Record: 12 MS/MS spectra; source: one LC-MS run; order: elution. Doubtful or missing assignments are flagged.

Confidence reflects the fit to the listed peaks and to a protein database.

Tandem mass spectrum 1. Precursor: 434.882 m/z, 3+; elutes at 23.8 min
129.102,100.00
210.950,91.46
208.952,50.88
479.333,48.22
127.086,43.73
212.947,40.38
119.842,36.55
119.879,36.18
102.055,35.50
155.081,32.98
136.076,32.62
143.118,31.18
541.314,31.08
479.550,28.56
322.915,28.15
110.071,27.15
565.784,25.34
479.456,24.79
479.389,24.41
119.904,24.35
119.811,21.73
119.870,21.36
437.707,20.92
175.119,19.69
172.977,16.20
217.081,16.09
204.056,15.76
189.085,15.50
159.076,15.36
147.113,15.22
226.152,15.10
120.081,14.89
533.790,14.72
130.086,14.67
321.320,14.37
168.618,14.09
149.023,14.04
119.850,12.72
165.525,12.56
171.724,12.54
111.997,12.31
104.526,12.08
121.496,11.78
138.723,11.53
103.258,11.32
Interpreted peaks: none
Sequence: no confident match

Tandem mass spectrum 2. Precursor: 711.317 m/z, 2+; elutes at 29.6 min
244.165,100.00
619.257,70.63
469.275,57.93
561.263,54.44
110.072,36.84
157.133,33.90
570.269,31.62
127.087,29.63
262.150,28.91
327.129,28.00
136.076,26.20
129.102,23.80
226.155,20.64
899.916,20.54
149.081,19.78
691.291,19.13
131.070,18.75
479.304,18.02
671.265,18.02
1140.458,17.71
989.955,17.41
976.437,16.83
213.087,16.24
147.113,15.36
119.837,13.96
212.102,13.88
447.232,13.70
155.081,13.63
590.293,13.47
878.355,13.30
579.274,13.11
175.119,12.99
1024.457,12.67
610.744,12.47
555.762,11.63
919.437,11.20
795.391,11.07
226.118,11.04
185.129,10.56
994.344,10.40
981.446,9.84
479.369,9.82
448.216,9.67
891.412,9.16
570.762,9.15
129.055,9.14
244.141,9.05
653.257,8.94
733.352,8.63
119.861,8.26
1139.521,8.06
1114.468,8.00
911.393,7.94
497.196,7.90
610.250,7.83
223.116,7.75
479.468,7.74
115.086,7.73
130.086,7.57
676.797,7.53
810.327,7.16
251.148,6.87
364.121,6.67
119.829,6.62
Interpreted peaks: none
Sequence: no peptide assigned

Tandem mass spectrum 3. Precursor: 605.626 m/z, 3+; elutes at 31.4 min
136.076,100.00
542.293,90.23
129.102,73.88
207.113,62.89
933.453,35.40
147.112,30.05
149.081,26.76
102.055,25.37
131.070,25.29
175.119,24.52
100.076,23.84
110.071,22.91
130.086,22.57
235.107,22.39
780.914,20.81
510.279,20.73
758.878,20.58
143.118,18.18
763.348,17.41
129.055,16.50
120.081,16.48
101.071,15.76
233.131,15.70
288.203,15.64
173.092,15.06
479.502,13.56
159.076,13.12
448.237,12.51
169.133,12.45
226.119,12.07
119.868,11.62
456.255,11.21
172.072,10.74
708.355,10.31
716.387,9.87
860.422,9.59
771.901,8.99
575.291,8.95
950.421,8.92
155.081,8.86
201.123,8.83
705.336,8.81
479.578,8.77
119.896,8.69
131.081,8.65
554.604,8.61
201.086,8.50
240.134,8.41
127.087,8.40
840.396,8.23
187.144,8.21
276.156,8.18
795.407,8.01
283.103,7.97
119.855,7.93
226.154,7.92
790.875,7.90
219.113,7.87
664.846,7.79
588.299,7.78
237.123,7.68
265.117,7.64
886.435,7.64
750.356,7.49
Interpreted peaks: none
Sequence: unidentified

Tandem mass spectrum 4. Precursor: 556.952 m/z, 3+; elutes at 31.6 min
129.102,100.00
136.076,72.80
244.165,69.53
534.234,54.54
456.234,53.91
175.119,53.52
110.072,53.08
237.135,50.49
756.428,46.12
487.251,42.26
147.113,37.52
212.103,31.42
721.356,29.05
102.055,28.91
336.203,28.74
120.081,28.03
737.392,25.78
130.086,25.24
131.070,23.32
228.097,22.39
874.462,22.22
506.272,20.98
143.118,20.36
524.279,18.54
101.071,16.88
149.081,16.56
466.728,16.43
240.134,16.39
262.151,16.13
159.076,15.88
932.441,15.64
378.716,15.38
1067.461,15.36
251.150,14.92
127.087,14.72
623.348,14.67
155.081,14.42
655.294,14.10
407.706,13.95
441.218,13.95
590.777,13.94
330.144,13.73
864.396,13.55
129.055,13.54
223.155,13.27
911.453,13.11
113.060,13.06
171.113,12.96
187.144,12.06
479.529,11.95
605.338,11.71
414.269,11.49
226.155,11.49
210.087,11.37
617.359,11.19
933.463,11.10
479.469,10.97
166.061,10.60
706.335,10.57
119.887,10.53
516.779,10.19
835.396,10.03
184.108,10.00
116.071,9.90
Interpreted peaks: 147.113 y1, 244.165 y2, 487.251 y5, 721.356 y7, 835.396 y8, 932.441 y9, 466.728 y9++, 237.135 b2, 336.203 b3, 524.279 b5, 623.348 b6, 737.392 b7, 129.102 y1-H2O, 130.086 y1-NH3, 226.155 y2-H2O, 506.272 b5-H2O, 605.338 b6-H2O, 102.055 imm(E), 110.072 imm(H), 136.076 imm(Y)
Sequence: VHVSTVNPNYAGGEPK
Conf.: near certain, 99%

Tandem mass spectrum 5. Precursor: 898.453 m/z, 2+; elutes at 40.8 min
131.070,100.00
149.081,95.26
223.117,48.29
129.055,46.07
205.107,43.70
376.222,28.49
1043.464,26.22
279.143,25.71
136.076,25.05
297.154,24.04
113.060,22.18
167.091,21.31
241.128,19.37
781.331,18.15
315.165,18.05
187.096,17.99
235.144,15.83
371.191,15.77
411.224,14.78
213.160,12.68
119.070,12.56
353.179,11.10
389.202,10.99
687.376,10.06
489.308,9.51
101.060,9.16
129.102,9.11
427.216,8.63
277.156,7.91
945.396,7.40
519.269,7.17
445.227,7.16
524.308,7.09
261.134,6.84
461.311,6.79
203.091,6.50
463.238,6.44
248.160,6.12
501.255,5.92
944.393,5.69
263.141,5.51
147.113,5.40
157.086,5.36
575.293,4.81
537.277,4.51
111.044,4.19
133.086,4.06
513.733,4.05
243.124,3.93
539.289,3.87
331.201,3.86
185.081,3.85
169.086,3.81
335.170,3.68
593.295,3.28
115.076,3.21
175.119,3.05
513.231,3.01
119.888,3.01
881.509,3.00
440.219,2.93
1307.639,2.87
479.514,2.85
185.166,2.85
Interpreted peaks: none
Sequence: no confident match

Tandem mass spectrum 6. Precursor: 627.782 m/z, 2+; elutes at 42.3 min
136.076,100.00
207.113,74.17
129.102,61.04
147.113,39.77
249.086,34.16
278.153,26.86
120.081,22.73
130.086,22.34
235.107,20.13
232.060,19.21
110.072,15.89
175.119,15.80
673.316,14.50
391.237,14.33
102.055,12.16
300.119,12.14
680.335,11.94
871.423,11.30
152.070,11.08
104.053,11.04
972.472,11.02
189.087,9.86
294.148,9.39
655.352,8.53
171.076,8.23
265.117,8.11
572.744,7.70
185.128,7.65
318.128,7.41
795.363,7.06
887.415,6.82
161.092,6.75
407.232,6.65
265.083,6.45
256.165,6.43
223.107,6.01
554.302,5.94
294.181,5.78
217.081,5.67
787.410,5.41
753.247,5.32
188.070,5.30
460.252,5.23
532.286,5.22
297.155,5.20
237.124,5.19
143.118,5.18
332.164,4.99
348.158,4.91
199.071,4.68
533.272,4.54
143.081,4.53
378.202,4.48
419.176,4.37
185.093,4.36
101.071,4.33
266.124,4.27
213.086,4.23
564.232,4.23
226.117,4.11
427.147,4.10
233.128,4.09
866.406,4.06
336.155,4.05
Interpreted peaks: none
Sequence: no peptide assigned

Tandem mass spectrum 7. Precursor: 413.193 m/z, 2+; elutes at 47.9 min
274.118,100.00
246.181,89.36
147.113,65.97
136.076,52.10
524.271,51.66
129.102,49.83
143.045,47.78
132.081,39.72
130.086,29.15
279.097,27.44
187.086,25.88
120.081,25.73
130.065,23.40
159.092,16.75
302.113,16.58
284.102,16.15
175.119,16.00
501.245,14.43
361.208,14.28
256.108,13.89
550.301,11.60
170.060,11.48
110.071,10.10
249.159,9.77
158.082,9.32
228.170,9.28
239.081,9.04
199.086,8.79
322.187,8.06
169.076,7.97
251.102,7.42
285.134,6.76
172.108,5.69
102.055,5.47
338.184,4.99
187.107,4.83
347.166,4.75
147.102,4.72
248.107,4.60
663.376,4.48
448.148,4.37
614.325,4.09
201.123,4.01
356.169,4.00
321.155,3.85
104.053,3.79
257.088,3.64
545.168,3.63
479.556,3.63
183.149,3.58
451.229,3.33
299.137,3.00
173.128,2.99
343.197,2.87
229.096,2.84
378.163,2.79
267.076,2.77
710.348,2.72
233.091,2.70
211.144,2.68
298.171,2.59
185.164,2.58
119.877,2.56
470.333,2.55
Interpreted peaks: none
Sequence: not identified

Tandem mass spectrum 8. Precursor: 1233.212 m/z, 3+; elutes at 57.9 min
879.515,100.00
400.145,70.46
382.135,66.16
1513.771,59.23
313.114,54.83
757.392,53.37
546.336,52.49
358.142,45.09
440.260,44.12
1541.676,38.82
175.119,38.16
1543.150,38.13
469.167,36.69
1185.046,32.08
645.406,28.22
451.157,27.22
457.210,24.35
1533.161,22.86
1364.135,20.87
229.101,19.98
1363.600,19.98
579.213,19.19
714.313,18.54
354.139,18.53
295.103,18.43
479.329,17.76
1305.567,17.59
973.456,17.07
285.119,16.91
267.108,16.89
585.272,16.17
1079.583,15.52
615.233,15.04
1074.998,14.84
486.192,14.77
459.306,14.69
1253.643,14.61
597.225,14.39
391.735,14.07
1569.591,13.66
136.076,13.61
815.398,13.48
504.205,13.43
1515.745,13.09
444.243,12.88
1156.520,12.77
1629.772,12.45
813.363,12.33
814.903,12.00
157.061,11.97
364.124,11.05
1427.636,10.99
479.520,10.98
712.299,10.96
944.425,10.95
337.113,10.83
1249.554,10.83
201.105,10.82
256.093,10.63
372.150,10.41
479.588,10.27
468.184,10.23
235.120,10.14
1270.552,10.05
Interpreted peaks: none
Sequence: unknown

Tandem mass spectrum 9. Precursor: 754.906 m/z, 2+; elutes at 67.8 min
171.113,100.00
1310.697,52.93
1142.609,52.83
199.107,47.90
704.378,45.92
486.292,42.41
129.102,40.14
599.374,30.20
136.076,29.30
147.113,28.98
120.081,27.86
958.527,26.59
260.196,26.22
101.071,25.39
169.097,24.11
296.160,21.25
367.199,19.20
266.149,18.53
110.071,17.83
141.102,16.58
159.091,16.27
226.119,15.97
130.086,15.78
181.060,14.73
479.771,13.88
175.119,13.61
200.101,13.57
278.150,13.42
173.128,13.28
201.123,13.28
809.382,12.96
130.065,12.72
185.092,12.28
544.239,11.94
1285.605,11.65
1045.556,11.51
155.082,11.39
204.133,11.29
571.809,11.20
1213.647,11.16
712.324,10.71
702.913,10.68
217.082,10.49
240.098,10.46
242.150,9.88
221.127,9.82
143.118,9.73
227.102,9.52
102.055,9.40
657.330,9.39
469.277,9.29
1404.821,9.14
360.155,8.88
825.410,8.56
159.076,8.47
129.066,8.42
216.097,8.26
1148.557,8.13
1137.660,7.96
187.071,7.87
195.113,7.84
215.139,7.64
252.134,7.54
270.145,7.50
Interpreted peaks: 147.113 y1, 260.196 y2, 486.292 y4, 599.374 y5, 958.527 y8, 479.771 y8++, 1045.556 y9, 1142.609 y10, 571.809 y10++, 1213.647 y11, 1310.697 y12, 704.378 y13++, 199.107 b2, 296.160 b3, 367.199 b4, 129.102 y1-H2O, 130.086 y1-NH3, 278.150 b3-H2O, 171.113 a2, 141.102 int(PA-CO), 169.097 int(PA), 185.092 int(PS), 195.113 int(PP), 227.102 int(PE), 266.149 int(PPA), 360.155 int(PFD), 544.239 int(PSPFD), 102.055 imm(E), 120.081 imm(F)
Sequence: TPPAPSPFDLPELK
Conf.: near certain, 99%

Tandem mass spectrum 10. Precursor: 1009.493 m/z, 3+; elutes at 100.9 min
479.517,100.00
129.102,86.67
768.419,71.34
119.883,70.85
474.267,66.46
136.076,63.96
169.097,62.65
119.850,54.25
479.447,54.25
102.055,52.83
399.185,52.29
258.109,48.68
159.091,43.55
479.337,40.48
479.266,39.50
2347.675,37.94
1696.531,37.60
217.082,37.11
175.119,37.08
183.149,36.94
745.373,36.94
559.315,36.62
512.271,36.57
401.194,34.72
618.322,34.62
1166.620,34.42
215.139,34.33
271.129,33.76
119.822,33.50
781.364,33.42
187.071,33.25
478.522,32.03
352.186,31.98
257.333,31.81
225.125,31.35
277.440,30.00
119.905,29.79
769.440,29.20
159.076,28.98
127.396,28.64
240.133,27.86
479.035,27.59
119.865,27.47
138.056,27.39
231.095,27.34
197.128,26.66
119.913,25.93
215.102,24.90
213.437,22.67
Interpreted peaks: none
Sequence: no peptide assigned

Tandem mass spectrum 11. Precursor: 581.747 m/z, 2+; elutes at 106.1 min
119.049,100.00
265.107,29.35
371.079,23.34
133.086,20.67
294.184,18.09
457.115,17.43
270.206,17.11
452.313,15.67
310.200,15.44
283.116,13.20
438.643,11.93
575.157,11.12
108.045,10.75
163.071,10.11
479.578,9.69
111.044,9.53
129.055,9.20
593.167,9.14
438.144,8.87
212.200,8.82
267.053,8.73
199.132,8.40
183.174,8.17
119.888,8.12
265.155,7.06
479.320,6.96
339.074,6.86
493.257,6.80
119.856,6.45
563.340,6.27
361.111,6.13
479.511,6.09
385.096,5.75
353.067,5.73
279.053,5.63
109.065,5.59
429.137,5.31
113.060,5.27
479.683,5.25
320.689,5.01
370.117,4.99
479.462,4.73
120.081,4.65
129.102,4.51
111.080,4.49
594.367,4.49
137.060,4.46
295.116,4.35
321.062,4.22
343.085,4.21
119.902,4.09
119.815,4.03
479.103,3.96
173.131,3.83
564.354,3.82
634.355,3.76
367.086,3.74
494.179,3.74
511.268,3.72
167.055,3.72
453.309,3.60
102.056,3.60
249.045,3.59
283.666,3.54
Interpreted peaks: none
Sequence: no peptide assigned

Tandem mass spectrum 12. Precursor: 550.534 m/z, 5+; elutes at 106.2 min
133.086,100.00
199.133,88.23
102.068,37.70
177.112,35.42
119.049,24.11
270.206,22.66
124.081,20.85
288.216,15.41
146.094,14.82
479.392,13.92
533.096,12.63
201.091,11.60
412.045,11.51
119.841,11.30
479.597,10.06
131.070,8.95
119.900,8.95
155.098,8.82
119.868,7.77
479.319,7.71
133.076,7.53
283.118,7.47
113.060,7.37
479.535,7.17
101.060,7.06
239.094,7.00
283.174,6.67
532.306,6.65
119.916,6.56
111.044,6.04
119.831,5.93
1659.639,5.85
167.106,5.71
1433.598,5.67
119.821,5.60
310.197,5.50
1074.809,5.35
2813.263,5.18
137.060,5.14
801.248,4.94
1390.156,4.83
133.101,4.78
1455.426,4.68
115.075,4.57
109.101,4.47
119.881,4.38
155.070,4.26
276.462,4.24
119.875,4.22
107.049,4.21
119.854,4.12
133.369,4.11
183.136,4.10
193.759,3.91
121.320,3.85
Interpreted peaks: none
Sequence: none found

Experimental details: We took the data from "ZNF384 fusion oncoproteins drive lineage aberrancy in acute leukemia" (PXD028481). The sample under study is from Homo sapiens. Digestion of the proteins employed trypsin. Recorded with HCD fragmentation (instrument: Q Exactive).